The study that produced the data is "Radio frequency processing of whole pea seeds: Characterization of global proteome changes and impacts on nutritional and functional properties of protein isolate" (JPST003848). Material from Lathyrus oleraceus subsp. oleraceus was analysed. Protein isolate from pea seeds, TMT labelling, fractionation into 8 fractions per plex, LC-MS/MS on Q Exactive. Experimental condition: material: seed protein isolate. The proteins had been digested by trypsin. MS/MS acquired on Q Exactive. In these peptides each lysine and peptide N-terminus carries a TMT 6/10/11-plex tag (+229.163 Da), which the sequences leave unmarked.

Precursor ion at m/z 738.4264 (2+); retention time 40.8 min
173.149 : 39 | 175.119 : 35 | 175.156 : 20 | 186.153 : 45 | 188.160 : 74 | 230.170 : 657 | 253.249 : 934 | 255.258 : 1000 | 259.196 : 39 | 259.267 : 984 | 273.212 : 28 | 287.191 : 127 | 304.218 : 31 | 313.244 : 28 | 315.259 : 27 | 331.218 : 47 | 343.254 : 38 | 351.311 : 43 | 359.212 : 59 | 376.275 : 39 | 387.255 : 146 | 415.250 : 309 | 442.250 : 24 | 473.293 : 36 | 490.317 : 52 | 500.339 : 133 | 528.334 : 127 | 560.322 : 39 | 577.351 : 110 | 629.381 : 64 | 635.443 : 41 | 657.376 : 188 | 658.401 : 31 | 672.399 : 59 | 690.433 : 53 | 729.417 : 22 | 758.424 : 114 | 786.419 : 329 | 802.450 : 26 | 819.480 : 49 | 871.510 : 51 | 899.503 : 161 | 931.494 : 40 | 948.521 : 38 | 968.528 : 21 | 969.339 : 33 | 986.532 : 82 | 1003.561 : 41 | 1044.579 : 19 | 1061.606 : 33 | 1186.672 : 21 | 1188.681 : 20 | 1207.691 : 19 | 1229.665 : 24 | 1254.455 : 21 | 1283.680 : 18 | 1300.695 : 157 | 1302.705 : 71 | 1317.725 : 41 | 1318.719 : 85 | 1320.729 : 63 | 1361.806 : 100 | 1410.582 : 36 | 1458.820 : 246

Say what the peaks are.
490.317 y2; 577.351 y3; 690.433 y4; 819.480 y5; 948.521 y6; 1061.606 y7; 287.191 b1; 415.250 b2; 528.334 b3; 657.376 b4; 786.419 b5; 899.503 b6; 986.532 b7; 672.399 b8 2+; 473.293 y2-NH3; 560.322 y3-NH3; 802.450 y5-NH3; 931.494 y6-NH3; 1044.579 y7-NH3; 968.528 b7-H2O; 259.196 a1; 387.255 a2; 500.339 a3; 629.381 a4; 758.424 a5; 871.510 a6; 729.417 prec-H2O 2+; 230.170 tag ion

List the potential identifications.
GQIEELSKN
Certainty: high, 99%